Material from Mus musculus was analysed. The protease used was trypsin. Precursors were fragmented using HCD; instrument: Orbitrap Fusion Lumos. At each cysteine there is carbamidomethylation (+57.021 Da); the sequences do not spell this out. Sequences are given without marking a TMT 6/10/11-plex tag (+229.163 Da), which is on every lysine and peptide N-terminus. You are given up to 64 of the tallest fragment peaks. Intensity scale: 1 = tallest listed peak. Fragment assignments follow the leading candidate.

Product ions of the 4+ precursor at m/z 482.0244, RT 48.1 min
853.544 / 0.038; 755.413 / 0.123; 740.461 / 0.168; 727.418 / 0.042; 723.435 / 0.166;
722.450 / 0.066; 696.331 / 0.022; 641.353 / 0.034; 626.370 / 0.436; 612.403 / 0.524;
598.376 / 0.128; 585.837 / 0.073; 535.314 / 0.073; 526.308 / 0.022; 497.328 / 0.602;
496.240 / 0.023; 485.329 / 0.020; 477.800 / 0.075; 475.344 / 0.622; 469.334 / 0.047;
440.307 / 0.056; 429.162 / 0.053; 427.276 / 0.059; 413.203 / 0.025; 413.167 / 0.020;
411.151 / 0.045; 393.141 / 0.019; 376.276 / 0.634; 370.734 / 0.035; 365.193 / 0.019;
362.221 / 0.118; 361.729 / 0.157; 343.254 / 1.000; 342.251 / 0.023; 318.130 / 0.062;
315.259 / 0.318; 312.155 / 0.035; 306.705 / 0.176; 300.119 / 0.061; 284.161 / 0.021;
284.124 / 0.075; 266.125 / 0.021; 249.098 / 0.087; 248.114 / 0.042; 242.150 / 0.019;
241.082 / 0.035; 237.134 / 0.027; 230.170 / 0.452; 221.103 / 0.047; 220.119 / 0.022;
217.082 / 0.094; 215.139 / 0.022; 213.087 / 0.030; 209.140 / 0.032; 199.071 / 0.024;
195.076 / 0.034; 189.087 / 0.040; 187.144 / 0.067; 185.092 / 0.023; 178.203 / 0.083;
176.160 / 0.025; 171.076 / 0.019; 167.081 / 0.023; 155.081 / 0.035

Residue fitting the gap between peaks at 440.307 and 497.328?
The match is glycine (G): gap 57.021, residue mass 57.021.

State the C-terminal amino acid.
Lysine, symbol K.

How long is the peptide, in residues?
A total of 13 residues.

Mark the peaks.
155.081 [internal PG] | 187.144 [internal TI-CO] | 189.087 [internal TD-CO] | 199.071 [internal TD-H2O] | 209.140 [internal HV-CO] | 215.139 [internal TI] | 217.082 [internal TD] | 230.170 [intact tag] | 237.134 [internal HV] | 242.150 [internal IQ] | 266.125 [internal QH] | 284.124 [internal PGE] | 300.119 [internal TDT-H2O] | 306.705 [y3(2+)] | 315.259 [a1] | 318.130 [internal TDT] | 343.254 [b1] | 362.221 [y4-NH3(2+)] | 365.193 [internal QHV] | 370.734 [y4(2+)] | 376.276 [y1] | 413.167 [internal PGEE] | 427.276 [y5(2+)] | 440.307 [b2] | 469.334 [a3] | 475.344 [y2] | 477.800 [y6(2+)] | 497.328 [b3] | 526.308 [y7-H2O(2+)] | 535.314 [y7(2+)] | 585.837 [y8(2+)] | 598.376 [a4] | 612.403 [y3] | 626.370 [b4] | 641.353 [y9-H2O(2+)] | 722.450 [y4-H2O] | 723.435 [y4-NH3] | 727.418 [a5] | 740.461 [y4] | 755.413 [b5] | 853.544 [y5]

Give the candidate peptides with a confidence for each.
IPGEETDTIQHVK
Estimated confidence: very strong, 99%